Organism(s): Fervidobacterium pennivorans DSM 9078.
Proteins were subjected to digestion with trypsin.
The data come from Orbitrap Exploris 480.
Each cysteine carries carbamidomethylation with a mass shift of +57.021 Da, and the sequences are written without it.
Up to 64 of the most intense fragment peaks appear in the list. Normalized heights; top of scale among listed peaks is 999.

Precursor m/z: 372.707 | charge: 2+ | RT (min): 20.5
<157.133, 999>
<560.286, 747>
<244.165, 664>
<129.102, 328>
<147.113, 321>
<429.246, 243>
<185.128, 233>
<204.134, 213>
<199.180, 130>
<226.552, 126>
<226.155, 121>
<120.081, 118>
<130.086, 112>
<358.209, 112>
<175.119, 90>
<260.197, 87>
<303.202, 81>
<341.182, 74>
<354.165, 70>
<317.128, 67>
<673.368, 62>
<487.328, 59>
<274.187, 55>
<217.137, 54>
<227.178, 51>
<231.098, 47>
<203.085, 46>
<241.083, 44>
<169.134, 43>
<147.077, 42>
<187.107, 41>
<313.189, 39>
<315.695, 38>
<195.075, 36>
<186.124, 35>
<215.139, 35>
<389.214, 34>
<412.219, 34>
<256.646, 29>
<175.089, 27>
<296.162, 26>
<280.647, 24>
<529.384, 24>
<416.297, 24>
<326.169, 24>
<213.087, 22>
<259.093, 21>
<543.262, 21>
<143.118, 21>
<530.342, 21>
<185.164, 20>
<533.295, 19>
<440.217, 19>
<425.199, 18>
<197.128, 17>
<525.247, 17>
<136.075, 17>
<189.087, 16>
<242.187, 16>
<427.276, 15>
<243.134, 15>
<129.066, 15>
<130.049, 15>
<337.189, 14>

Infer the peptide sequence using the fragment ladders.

The 2+ precursor ion, m/z 372.707, has neutral mass 743.399 Da.

y series (read from the C-terminus; start 19.018, water plus a proton):
y1 147.113: +128.095 = K
y2 244.165: +97.052 = P
y3 358.209: +114.044 = N
y4 429.246: +71.037 = A
y5 560.286: +131.040 = M
y6 673.368: +113.082 = L/I
From the final y ion to the full peptide (MH+): 71.04 = A

The match is the peptide ALMANPK. Its calculated mass is 743.400 Da. Note that the steps do not separate L from I.

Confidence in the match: very high, 99%
Peak annotations: 129.102 y1-H2O, 130.086 y1-NH3, 147.113 y1, 157.133 a2, 175.089 MA-CO internal, 185.128 b2, 203.085 MA internal, 226.155 y2-H2O, 244.165 y2, 280.647 y5++, 317.128 MAN internal, 337.189 y6++, 341.182 y3-NH3, 358.209 y3, 412.219 y4-NH3, 429.246 y4, 543.262 y5-NH3, 560.286 y5, 673.368 y6